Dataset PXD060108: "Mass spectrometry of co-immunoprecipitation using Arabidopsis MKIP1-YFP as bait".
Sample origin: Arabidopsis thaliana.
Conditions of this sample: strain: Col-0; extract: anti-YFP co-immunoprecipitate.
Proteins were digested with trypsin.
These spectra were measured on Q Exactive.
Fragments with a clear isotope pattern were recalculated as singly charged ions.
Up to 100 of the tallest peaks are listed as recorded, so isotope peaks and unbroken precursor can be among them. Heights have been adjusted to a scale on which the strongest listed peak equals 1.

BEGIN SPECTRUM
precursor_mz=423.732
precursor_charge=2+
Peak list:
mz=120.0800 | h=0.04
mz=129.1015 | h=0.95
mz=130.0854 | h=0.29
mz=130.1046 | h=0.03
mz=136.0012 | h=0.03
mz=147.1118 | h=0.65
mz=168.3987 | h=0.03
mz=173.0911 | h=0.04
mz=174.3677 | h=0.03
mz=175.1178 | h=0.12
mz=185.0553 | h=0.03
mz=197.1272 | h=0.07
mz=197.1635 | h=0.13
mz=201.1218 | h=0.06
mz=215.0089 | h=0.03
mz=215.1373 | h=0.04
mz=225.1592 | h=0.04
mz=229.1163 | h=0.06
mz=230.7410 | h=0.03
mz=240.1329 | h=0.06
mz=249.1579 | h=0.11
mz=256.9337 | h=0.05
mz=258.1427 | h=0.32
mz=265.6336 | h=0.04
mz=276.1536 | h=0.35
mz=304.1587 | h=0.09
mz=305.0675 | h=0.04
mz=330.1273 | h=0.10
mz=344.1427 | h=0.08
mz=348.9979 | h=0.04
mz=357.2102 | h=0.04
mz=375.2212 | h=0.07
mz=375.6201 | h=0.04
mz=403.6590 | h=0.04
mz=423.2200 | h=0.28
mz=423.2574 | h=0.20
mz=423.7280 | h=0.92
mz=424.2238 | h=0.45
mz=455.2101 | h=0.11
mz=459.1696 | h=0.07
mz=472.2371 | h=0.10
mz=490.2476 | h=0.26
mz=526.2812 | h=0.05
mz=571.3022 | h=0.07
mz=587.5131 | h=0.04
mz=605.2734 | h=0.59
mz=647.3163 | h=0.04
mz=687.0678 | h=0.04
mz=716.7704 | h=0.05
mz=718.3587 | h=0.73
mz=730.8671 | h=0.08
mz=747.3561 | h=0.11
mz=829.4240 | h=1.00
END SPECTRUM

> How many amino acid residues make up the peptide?
7 residues in total.

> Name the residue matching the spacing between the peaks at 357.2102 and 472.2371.
Peak-to-peak difference 115.0269; matches aspartate (D), residue mass 115.0269.

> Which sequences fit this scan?
#1 KIDDVEK	0.99

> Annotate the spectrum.
y1-H2O 129.1015
y1-NH3 130.0854
y1-H2O iso1 130.1046
y1 147.1118
internal ID-CO 201.1218
b2-NH3 225.1592
internal ID 229.1163
y2-H2O 258.1427
y2 276.1536
internal DDV 330.1273
internal IDD 344.1427
b3 357.2102
y3 375.2212
p++ 423.7280
b4-NH3 455.2101
internal DDVE 459.1696
b4 472.2371
y4 490.2476
b5 571.3022
y5 605.2734
y6 718.3587

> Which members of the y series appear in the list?
y1, y2, y3, y4, y5 and y6.

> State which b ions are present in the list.
b3, b4 and b5.

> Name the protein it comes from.
Obg-like ATPase 1 (YchF1, Q9SA73), residues 165 to 171.

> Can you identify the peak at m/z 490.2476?
What appears at m/z 490.2476 is y4, namely the last 4 residues (DVEK), charge 1+.